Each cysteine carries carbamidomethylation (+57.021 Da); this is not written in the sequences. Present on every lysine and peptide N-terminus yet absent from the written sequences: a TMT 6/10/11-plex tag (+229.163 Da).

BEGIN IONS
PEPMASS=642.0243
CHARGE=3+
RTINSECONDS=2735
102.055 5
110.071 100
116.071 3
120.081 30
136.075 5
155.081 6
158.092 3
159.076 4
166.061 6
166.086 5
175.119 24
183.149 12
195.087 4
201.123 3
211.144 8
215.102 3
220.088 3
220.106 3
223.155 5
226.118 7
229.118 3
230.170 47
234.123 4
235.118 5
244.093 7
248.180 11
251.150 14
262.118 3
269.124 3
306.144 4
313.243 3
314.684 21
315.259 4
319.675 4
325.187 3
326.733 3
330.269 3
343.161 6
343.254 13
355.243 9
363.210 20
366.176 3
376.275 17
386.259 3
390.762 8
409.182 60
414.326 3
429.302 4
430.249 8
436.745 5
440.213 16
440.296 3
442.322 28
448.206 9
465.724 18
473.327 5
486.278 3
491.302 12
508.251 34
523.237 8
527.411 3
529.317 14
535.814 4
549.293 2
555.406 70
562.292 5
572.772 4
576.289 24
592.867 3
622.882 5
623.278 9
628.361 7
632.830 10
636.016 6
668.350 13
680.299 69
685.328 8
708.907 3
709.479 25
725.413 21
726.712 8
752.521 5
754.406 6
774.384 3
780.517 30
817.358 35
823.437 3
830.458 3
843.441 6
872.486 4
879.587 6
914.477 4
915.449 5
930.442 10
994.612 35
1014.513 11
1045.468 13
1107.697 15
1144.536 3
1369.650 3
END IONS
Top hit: LVLPGAVDLHGDGFER, 0.99
Calculated monoisotopic mass: 1923.0417 Da
Intensity explained: 69%
Bond coverage: 13 of 15
Order not fixed by the main ion series: P4-G5, F14-E15
What each peak is: 110.071 -> H immonium; 555.406 -> b3; 680.299 -> y6; 409.182 -> y7++; 230.170 -> intact tag; 994.612 -> b8; 817.358 -> y7; 508.251 -> y4; 120.081 -> F immonium; 780.517 -> b6; 442.322 -> b2; 709.479 -> b5; 175.119 -> y1; 465.724 -> y8++; 440.213 -> int(PGAVD); 1107.697 -> b9; 251.150 -> int(LH); 343.254 -> b1; 1045.468 -> y9; 183.149 -> int(LP-CO); 930.442 -> y8; 623.278 -> y5; 685.328 -> y13++; 211.144 -> int(LP); 523.237 -> y9++; 226.118 -> y3++; 636.016 -> precursor-H2O+++; 343.161 -> int(GAVD); 879.587 -> b7; 155.081 -> int(PG); 223.155 -> int(LH-CO); 752.521 -> a6; 622.882 -> b10++; 102.055 -> E immonium; 572.772 -> y10++; 195.087 -> int(HG); 315.259 -> a1; 1369.650 -> y13; 215.102 -> int(VD); 201.123 -> int(DL-CO); 708.907 -> b12++; 1144.536 -> y10; 229.118 -> int(DL); 158.092 -> y1-NH3; 325.187 -> int(PGAV); 366.176 -> int(DLH); 414.326 -> a2; 527.411 -> a3

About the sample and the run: The biological source of the sample is Oceanidesulfovibrio marinus. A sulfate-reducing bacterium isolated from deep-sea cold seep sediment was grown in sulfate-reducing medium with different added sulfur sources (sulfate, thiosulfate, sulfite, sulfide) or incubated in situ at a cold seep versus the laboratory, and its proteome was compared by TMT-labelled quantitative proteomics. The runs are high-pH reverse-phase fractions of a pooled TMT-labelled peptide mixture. The sample was digested using trypsin. Precursors were fragmented using HCD; instrument: Q Exactive Plus.